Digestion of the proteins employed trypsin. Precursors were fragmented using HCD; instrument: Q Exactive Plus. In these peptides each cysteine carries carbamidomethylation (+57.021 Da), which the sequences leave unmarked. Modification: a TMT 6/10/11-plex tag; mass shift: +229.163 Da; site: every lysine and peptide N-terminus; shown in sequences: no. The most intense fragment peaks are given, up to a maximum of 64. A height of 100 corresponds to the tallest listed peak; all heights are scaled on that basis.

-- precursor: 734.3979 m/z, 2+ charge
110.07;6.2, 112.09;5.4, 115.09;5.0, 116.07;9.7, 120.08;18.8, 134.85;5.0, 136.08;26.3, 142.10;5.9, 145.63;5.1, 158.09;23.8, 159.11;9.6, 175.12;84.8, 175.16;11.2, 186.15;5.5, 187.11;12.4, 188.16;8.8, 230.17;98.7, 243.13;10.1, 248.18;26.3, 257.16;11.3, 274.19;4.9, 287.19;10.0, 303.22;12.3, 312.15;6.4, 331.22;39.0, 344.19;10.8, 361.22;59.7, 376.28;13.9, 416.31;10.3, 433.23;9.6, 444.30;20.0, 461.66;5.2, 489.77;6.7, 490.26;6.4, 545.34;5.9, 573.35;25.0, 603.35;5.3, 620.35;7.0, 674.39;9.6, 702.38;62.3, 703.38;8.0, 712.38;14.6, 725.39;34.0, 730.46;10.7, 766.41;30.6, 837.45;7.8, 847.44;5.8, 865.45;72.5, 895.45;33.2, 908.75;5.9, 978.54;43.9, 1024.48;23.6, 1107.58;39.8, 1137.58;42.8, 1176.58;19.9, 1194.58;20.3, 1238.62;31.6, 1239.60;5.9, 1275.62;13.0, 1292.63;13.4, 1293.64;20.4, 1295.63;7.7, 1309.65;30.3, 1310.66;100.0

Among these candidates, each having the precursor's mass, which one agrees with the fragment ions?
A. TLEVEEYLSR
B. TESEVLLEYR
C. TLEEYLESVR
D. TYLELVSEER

C - TLEEYLESVR. Series b and y, matched ions: 7 for A, 3 for B, 16 for C and 3 for D.

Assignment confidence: 0.99
Ion assignments: cleaved tag at 230.17 | y1 at 175.12 | b5 at 865.45 | b4 at 702.38 | y3 at 361.22 | b6 at 978.54 | y9 at 1137.58 | b7 at 1107.58 | b1 at 331.22 | precursor-H2O^2 at 725.39 | y7 at 895.45 | y6 at 766.41 | Y immonium at 136.08 | b3 at 573.35 | y1-NH3 at 158.09 | y8 at 1024.48 | b2 at 444.30 | b8-H2O at 1176.58 | internal-SV at 187.11 | a1 at 303.22 | y2-NH3 at 257.16 | y3-NH3 at 344.19 | a2 at 416.31 | internal-LE at 243.13 | a4 at 674.39 | internal-SV-CO at 159.11 | a5 at 837.45 | y4 at 490.26 | a3 at 545.34 | b5-H2O at 847.44 | R-NH3 immonium at 112.09 | y5 at 603.35 | y2 at 274.19